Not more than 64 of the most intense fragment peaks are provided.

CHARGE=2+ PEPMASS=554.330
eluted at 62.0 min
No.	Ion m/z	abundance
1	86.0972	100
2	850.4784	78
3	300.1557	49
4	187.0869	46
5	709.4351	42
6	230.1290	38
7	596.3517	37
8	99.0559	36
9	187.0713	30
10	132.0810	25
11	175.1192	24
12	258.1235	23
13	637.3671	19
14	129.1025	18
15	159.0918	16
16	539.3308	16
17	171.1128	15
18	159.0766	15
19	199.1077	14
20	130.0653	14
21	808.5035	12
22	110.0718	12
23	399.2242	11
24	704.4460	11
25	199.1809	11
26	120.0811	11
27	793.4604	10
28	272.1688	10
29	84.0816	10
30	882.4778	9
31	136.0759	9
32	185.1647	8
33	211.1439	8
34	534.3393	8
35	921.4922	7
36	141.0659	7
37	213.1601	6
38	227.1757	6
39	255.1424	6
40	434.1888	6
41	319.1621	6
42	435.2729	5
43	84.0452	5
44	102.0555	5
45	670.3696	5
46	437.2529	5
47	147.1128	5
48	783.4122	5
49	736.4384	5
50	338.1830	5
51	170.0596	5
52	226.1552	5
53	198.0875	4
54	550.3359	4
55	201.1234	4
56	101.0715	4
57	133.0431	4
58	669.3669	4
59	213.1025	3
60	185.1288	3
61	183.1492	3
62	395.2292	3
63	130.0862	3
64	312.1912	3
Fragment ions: imm. L/I 86.0972, a2 159.0766, y1 175.1192, b2 187.0713, y2-NH3 255.1424, y2 272.1688, b3 300.1557, b4 399.2242, y5 539.3308, y6 596.3517, y7 709.4351, y8 808.5035
ID: DALVIGPGIPR
Estimated probability: 99%
PTMs: none | Calculated monoisotopic mass: 1106.6448 Da | Intensity explained: 38% | Cleavages seen: 7 of 10 | Protein: Bifunctional NAD(P)H-hydrate repair enzyme (nnrD, Q1D4A1) | Protein positions: 324-334 | Order taken from the database: D1-A2, P7-I9
Another precursor seems to contribute: AWGGVSLVYR (2+, m/z 554.30): b2 258.1235, y2 338.1830, y3 437.2529, y4 550.3359, y5 637.3671, y6 736.4384, y7 793.4604, y8 850.4784

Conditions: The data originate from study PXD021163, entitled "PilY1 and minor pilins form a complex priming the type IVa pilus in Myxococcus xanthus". Source species: Myxococcus xanthus DK 1622. The sample: strain: DK1622 derivative. The sample was digested using trypsin. Note that the instrument was Q Exactive.